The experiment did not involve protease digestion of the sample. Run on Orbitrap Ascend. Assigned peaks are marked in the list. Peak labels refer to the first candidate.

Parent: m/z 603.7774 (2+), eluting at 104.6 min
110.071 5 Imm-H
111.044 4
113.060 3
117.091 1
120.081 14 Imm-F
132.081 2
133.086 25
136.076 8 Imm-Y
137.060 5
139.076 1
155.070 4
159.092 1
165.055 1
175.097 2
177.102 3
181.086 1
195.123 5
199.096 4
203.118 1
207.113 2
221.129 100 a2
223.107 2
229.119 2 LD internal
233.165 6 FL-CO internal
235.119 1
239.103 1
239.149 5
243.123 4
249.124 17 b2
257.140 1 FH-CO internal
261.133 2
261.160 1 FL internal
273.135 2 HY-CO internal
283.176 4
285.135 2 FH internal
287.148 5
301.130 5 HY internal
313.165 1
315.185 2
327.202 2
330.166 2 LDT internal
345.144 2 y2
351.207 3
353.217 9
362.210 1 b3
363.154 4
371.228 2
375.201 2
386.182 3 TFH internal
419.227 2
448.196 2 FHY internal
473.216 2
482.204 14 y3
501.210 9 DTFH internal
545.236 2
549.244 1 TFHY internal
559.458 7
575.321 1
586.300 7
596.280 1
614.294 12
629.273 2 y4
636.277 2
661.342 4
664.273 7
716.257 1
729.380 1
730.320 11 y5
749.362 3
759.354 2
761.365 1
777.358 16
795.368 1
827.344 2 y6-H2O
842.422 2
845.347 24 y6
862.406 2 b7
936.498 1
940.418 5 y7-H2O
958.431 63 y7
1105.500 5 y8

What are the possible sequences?
1. TFLDTFHYY (99%)

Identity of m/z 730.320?
The peak at m/z 730.320 belongs to y5, i.e. the last 5 residues (TFHYY), charge 1+.

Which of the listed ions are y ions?
y2, y3, y4, y5, y6, y7 and y8.